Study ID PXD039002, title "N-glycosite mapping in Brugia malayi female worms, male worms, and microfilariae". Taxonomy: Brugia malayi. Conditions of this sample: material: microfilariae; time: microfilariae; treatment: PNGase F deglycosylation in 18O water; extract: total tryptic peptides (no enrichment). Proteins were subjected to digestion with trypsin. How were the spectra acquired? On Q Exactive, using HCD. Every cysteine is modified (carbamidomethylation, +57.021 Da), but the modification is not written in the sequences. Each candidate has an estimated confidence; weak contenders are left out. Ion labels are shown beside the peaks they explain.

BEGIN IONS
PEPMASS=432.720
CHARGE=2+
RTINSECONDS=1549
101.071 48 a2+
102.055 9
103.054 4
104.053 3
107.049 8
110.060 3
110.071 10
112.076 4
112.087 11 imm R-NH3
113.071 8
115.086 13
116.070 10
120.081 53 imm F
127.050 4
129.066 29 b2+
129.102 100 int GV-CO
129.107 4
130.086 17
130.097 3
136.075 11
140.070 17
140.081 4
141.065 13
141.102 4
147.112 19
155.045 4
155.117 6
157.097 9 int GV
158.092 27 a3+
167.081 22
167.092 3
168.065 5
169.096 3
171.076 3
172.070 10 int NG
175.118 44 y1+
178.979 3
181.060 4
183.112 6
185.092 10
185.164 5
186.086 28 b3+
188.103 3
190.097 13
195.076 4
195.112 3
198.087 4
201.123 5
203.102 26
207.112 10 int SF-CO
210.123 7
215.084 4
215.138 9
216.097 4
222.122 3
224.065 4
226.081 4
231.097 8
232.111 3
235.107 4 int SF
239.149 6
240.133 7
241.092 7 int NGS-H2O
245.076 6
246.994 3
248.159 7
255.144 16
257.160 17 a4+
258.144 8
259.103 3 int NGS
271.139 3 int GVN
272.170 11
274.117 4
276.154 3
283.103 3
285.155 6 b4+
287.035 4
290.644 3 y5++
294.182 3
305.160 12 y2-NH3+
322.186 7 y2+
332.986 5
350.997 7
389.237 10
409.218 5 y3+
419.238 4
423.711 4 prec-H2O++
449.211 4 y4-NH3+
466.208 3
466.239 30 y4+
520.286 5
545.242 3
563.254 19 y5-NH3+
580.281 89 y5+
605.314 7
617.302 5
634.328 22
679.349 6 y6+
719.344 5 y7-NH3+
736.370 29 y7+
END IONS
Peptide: GAGVNGSFR
Confidence in the match: 99%
Other possibilities: none
Modifications: none | Calculated mass: 863.4250 Da | Backbone bonds with an ion: 7 of 8 | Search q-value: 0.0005 | Measured neutral mass: 863.425 Da | Order not fixed by the main ion series: G1-A2